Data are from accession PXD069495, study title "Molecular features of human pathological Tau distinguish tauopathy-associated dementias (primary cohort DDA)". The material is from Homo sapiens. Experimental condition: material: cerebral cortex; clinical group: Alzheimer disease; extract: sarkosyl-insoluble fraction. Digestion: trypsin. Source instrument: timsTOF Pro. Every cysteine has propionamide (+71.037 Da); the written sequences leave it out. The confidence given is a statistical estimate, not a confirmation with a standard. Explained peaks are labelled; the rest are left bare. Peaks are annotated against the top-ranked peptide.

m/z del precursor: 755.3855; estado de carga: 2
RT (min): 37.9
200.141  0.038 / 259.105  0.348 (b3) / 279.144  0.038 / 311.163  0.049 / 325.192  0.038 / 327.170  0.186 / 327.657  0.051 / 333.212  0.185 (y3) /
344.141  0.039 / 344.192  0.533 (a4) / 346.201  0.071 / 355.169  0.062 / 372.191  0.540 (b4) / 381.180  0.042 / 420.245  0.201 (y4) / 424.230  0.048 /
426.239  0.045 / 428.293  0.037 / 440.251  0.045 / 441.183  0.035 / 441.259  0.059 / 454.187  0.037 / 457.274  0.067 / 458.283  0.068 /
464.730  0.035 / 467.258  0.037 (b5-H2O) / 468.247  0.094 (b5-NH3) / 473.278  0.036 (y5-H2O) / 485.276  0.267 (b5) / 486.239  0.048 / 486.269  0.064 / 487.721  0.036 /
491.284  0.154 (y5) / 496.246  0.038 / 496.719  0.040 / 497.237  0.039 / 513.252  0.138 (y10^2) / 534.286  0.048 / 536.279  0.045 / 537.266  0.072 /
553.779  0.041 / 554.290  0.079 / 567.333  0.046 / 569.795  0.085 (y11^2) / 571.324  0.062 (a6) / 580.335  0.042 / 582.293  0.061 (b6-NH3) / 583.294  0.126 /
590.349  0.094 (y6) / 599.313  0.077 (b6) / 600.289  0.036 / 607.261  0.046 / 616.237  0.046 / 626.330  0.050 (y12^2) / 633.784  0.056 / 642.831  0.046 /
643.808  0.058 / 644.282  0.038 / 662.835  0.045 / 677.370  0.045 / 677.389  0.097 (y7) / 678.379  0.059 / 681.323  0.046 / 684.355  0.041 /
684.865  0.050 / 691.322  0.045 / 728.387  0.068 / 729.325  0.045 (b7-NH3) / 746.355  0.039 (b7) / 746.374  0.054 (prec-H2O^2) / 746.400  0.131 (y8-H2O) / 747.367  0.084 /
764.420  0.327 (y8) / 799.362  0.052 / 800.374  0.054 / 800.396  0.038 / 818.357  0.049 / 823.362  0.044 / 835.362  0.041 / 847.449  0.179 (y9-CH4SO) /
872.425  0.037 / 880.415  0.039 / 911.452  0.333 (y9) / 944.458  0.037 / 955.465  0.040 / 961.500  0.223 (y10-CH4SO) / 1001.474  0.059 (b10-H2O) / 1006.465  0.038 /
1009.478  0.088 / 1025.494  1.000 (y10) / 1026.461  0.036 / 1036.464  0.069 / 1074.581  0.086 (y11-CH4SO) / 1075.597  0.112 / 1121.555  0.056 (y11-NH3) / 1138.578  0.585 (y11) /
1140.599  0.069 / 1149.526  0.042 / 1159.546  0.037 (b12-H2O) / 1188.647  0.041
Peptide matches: {"SGNIINM(+15.99)SSVASSVK": "confident, 99%"}
Share of listed intensity explained: 63%
Taxon: Homo sapiens